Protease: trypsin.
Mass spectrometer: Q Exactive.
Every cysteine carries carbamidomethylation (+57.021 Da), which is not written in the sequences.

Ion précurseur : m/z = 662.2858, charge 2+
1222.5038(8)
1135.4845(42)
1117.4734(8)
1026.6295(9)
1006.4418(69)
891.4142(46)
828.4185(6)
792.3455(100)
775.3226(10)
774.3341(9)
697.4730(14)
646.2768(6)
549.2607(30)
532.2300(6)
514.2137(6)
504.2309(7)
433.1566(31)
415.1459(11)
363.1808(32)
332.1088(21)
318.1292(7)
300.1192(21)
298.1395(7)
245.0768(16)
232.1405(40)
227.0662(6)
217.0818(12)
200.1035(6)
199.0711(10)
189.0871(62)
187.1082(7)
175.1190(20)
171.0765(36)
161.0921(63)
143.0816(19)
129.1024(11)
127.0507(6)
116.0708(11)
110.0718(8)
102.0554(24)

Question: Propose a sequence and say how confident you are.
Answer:
  TSEDVENWMGR, probability 99%

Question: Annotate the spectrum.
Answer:
- y6, 792.35
- y8, 1006.44
- a2, 161.09
- b2, 189.09
- y7, 891.41
- y9, 1135.48
- y2, 232.14
- b2-H2O, 171.08
- y3, 363.18
- b4, 433.16
- y4, 549.26
- immonium E, 102.06
- internal-SED, 332.11
- b3-H2O, 300.12
- y1, 175.12
- internal-ED, 245.08
- internal-SE, 217.08
- b4-H2O, 415.15
- internal-SE-H2O, 199.07
- y6-H2O, 774.33
- y9-H2O, 1117.47
- b3, 318.13
- a5, 504.23
- b5, 532.23
- internal-ED-H2O, 227.07
- b5-H2O, 514.21
- y5-NH3, 646.28